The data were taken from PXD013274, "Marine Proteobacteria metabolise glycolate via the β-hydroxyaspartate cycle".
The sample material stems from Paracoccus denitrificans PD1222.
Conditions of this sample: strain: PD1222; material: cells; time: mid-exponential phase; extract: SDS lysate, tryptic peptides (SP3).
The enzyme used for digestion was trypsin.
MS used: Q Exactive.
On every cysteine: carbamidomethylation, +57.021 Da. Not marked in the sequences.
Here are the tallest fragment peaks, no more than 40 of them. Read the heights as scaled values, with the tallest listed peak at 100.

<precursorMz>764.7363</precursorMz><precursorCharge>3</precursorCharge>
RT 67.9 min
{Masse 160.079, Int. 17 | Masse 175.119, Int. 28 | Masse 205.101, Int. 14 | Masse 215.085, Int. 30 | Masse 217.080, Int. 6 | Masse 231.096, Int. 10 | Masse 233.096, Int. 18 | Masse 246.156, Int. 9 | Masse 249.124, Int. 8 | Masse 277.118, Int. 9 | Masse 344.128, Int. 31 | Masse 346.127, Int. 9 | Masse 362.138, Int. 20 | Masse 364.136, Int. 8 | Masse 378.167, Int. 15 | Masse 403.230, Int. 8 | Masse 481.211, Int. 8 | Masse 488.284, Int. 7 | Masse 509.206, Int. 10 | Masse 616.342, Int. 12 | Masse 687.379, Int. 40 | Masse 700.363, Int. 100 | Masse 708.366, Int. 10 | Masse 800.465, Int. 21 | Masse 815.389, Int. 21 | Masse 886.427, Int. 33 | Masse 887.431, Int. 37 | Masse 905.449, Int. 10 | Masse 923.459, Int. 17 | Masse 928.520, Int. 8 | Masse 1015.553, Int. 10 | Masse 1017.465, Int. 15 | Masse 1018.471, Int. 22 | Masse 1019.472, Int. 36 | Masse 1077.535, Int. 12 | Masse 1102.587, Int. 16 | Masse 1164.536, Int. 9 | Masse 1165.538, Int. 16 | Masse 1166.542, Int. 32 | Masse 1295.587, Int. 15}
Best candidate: AAETVHVSQPGLSSQIAQLEAR - 99%
PTMs: none
Theoretical neutral mass: 2291.1870 Da
Mass error: +0.0 ppm
Bonds covered: 12 of 21
Source protein: Transcriptional regulator, LysR family (Pden_0724, A1AZZ2)
Location: 23-44
Precursor neutral mass: 2291.187 Da
Residues whose order the peaks leave open: A1-V7, S8-Q9, P10-G11, L19-E20
Fragment matches: [(687.38, "y6+"), (175.12, "y1+"), (800.47, "y7+"), (923.46, "b9+"), (1102.59, "y10+"), (1077.54, "b11+"), (616.34, "y5+"), (708.37, "b7+"), (1015.55, "y9+"), (905.45, "b9-H2O+"), (246.16, "y2+"), (928.52, "y8+"), (488.28, "y4+")]
Another precursor seems to contribute: MTEFMADPAEIDR, charge 2, m/z 763.34; its peaks: b2+ 233.10, b3+ 362.14, y3+ 403.23, b4+ 509.21, y6+ 700.36, y7+ 815.39, y8+ 886.43, y9+ 1017.47, y10+ 1164.54